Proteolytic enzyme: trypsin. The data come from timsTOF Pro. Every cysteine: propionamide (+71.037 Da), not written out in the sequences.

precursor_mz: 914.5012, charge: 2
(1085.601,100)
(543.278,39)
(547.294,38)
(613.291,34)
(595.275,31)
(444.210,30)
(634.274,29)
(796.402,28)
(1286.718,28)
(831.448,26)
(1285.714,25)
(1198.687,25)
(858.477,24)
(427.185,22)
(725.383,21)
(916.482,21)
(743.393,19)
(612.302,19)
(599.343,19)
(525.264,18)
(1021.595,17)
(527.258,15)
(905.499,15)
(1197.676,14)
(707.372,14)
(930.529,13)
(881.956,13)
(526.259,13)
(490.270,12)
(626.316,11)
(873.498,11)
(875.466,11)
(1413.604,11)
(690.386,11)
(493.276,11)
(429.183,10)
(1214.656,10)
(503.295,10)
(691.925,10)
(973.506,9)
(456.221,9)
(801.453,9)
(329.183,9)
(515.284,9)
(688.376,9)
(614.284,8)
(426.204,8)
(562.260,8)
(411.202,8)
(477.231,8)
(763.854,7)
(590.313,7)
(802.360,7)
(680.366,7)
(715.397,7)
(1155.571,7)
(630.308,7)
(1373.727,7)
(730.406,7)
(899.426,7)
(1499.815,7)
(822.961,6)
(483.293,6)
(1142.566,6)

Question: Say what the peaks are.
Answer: [(490.270, "y4"), (547.294, "y5"), (875.466, "y8"), (1085.601, "y10"), (1198.687, "y11"), (1285.714, "y12"), (1499.815, "y14"), (329.183, "b3"), (444.210, "b4"), (543.278, "b5"), (630.308, "b6"), (743.393, "b7"), (483.293, "y5-CH4SO"), (427.185, "b4-NH3"), (525.264, "b5-H2O"), (612.302, "b6-H2O"), (725.383, "b7-H2O"), (515.284, "a5"), (715.397, "a7"), (905.499, "prec-H2O++"), (1286.718, "y12 isotope")]

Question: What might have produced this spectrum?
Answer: QSIDVSLPLNTLGPVM[Oxidation]K
Assignment confidence: 0.85
Other contenders: QSIDVSLPLNTLGP[Oxidation]VMK 0.10